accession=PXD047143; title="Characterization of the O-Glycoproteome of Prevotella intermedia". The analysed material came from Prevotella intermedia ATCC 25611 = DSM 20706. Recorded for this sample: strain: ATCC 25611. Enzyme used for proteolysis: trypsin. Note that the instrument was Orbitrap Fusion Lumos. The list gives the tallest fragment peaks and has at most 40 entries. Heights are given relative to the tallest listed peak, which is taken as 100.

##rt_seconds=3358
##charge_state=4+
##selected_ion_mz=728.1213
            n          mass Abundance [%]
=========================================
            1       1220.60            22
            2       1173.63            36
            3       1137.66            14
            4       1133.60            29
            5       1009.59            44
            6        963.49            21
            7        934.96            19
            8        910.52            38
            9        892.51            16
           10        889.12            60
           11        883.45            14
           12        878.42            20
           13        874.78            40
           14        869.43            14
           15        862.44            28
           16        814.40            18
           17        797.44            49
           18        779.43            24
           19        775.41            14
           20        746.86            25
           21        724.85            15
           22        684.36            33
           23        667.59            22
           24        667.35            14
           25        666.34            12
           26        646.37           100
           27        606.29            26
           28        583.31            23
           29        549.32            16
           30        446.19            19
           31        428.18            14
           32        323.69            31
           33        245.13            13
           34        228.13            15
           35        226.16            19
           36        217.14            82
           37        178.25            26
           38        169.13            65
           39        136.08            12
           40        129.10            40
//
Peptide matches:
#1 IMPKDELTILVQTTDPLTSEPFNLR with a calcium ion in place of two protons (+37.947 Da) (unlocalised), toss-up, 40%
#2 something else, toss-up, 60%
Measured neutral mass: 2908.456 Da
Peak annotations: a2 217.14; PK internal 226.16; VQ internal 228.13; b2 245.13; y5++ 323.69; y4 549.32; PKDEL internal 583.31; y5 646.37; PKDELT internal 684.36; y6 775.41; y7 862.44; y15++ 878.42; y23+++ 889.12; y16++ 934.96; y8 963.49; y10 1173.63; y21++ 1220.60